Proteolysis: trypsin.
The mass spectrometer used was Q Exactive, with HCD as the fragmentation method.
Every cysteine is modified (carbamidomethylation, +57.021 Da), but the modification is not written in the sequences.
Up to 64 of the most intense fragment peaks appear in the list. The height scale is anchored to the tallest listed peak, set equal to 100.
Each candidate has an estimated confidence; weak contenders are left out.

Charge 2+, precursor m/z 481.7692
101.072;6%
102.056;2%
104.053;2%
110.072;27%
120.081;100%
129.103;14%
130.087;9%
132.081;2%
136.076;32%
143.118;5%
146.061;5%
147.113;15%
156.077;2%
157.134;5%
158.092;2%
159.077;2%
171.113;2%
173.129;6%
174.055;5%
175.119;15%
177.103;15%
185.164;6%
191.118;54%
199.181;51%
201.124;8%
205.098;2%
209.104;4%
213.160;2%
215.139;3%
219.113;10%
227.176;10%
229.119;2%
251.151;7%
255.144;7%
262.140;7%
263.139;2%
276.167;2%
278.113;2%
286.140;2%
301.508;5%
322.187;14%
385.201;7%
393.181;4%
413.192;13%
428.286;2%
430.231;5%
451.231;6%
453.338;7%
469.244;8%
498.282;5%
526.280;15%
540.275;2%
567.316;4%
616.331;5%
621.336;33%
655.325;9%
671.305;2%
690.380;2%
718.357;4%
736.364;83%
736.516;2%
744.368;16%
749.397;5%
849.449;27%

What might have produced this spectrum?
- ILDGLEFR (confidence 0.99)

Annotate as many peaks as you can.
102.056: E immonium; 120.081: F immonium; 143.118: int(GL-28); 158.092: y1-17; 171.113: int(GL); 175.119: y1; 199.181: a2; 201.124: int(LD-28); 227.176: b2; 229.119: int(LD); 286.140: int(LDG); 322.187: y2; 451.231: y3; 621.336: y5; 718.357: y6-18; 736.364: y6; 849.449: y7

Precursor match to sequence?
Since the calculated m/z is 481.7689, the error works out to +0.6 ppm.

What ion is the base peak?
Ion F immonium is the peak at m/z 120.081: the immonium ion of phenylalanine.

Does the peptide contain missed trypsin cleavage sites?
Count: 0.

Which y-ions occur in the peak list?
y1, y2, y3, y5, y6 and y7.